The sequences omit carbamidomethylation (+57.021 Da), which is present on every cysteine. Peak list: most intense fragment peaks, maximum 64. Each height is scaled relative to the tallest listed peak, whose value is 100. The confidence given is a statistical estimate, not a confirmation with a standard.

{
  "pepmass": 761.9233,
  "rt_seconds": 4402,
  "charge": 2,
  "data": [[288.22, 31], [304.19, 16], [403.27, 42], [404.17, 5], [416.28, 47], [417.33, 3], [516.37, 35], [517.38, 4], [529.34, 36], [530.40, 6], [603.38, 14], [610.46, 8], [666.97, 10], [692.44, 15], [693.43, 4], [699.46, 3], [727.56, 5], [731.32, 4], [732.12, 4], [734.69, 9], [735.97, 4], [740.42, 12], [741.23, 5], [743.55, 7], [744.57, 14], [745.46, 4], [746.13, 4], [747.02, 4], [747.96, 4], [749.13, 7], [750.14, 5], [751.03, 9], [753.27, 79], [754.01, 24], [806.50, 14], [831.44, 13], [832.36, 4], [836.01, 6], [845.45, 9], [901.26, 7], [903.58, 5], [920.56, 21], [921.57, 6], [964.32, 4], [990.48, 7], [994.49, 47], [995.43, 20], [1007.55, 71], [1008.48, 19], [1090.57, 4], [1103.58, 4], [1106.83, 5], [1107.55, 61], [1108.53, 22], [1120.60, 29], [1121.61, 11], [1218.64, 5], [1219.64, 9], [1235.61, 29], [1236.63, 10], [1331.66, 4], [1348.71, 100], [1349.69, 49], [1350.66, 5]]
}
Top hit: [+43.0058]-FIVLSNNYLQIR (prob. 90%)
Modifications: carbamylation on the N-terminus | Chemical formula: C70H111N19O19 | Monoisotopic mass: 1521.8304 Da | Precursor mass error: +1.1 ppm | Share of listed intensity explained: 85% | Cleavages seen: 11 of 11 | Organism: Mus musculus | Observed mass: 1521.832 Da | Order taken from the database: none
Peak assignments:
y2	288.22
b2	304.19
b3	403.27
b3 M+1	404.17
y3	416.28
y3 M+1	417.33
b4	516.37
b4 M+1	517.38
y4	529.34
y4 M+1	530.40
b5	603.38
y10^2	610.46
y11^2	666.97
y5	692.44
y5 M+1	693.43
b6-18	699.46
parent-18^2	753.27
y6	806.50
b7	831.44
b7 M+1	832.36
y7-17	903.58
y7	920.56
y7 M+1	921.57
y8-17	990.48
b8	994.49
b8 M+1	995.43
y8	1007.55
y8 M+1	1008.48
b9-17	1090.57
y9-17	1103.58
b9	1107.55
b9 M+1	1108.53
y9	1120.60
y9 M+1	1121.61
b10-17	1218.64
y10	1219.64
b10	1235.61
b10 M+1	1236.63
b11-17	1331.66
b11	1348.71
b11 M+1	1349.69

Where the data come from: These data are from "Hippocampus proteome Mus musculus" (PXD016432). This sample is of Mus musculus origin. Proteolysis: trypsin. How were the spectra acquired? On Orbitrap Fusion ETD, using CID. The fragment scans are low resolution (about ±0.5 m/z).